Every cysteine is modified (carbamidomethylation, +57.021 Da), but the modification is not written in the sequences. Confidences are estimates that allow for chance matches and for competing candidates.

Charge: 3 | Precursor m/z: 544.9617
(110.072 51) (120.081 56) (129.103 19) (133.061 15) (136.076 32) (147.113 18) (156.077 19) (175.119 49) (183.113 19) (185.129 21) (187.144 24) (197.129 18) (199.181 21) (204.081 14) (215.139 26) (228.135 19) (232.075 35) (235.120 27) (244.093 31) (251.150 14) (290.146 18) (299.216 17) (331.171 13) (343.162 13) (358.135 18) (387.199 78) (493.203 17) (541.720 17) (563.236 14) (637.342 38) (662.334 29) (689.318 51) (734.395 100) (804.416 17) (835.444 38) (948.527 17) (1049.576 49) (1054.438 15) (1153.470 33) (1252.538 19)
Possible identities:
* INDQITITPHIPN[Deamidated]R - confident, 99%
Mods: deamidation on N13
Error: +0.1 ppm
Neutral mass: 1631.863 Da
Explained peaks:
  110.072 imm H
  175.119 y1+
  187.144 int(IT-CO)
  197.129 int(IT-H2O)
  215.139 int(IT)
  228.135 b2+
  235.120 int(PH)
  244.093 int(DQ)
  251.150 int(HI)
  290.146 y2+
  343.162 b3+
  358.135 int(NDQ)
  387.199 y3+
  637.342 y5+
  734.395 y6+
  835.444 y7+
  948.527 y8+
  1049.576 y9+

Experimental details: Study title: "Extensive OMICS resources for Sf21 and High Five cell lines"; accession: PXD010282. Species in the dataset: Spodoptera frugiperda and Trichoplusia ni. Recorded for this sample: strain: Sf21; material: cells; extract: tryptic peptides, high pH reversed-phase prefractionated; method: MaxQuant Andromeda peak list, HCD FTMS. Protein cleavage by trypsin. Fragment peaks have been charge-reduced to 1+ wherever their charge could be determined.